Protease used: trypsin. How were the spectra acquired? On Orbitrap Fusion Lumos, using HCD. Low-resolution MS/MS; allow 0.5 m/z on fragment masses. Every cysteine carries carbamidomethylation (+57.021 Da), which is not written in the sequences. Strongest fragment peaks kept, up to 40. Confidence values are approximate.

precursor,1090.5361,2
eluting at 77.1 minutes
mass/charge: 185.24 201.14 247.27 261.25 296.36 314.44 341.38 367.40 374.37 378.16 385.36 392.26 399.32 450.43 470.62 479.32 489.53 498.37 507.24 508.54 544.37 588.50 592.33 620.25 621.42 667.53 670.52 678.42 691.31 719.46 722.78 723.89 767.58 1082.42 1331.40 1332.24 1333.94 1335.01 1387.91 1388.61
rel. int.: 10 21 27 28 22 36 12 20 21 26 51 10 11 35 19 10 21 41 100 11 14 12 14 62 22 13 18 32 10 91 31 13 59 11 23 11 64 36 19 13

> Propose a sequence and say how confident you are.
#1 DMMELVQPSISGVDLDKFR: very high

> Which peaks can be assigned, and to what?
507.24 = b4; 719.46 = b6; 1333.94 = y12; 620.25 = b5; 1335.01 = y12 13C; 450.43 = y3; 678.42 = y5; 247.27 = b2; 378.16 = b3; 621.42 = b5 13C; 1387.91 = b13; 592.33 = a5; 667.53 = y12^2+; 479.32 = a4; 691.31 = a6

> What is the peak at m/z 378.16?
m/z 378.16 represents b3, namely the first 3 residues (DMM), charge 1+.